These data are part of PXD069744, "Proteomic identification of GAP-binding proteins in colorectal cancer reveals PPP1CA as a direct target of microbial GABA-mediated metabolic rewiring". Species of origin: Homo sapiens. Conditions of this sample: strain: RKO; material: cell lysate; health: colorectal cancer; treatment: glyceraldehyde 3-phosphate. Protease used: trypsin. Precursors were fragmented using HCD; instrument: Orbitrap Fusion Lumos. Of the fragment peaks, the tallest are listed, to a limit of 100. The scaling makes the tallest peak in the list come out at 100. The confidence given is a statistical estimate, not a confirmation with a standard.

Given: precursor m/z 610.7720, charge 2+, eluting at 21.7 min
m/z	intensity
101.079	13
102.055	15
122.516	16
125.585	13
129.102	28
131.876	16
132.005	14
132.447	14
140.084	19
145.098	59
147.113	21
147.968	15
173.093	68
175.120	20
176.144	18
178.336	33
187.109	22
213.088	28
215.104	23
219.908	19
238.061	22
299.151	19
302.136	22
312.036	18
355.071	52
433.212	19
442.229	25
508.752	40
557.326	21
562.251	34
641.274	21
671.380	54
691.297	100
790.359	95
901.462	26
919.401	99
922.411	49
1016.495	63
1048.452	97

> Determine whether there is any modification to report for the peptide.
No, none to report.

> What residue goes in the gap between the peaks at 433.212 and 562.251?
Measured gap 129.039 versus residue mass 129.043: a match to glutamate (E).

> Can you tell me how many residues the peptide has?
The peptide is 10 residues long.

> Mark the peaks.
y(1) (175.12), y(3) (433.21), y(4) (562.25), y(5) (691.30), y(6) (790.36), y(7) (919.40), y(8) (1048.45), b(2) (173.09), b(3) (302.14), b(6)-H2O (641.27), a(2) (145.10), imm(E) (102.06)

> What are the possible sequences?
TAEEVEEEER 0.99

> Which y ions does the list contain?
y1, y3, y4, y5, y6, y7 and y8.

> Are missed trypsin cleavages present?
No missed sites.